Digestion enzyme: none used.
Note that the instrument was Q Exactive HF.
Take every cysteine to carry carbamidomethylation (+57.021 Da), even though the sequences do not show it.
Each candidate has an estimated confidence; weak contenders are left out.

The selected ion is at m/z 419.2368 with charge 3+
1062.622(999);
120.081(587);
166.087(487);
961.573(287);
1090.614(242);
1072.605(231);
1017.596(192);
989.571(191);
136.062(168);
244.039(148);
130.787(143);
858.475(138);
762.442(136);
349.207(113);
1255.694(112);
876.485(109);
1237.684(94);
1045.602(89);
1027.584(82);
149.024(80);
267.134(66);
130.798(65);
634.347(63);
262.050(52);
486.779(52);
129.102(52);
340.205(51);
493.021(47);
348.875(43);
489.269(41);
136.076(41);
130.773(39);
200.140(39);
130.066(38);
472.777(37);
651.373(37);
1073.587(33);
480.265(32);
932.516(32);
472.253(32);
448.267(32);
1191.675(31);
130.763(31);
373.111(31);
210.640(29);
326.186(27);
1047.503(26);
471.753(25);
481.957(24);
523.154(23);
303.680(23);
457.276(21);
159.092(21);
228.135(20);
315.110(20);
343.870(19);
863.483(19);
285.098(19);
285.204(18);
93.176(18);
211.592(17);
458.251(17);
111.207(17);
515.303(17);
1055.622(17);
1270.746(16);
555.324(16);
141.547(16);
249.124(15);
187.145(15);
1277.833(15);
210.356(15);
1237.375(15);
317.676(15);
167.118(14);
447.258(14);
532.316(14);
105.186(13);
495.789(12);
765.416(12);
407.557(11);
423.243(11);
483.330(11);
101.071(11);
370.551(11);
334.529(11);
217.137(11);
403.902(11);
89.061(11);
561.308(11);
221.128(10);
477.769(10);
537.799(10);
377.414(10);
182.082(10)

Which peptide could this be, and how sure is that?
RKYWKNLTF 99%

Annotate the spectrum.
120.081 (imm F), 136.076 (imm Y), 159.092 (imm W), 166.087 (y1), 249.124 (y2-H2O), 267.134 (y2), 285.204 (b2), 317.676 (b4++), 448.267 (b3), 457.276 (internal KNLT), 486.779 (b7-NH3++), 634.347 (b4), 762.442 (b5), 858.475 (b6-H2O), 876.485 (b6), 961.573 (a7), 989.571 (b7), 1062.622 (a8), 1072.605 (b8-H2O), 1073.587 (b8-NH3), 1090.614 (b8), 1255.694 (parent)

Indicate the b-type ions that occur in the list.
b2, b3, b4, b5, b6, b7 and b8.

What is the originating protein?
Lysine-specific demethylase 4A (KDM4A, O75164), residues 119 to 127; number of other genes with the same peptide: 2.

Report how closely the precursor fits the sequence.
With a calculated m/z of 419.2364, the error comes to +1.0 ppm.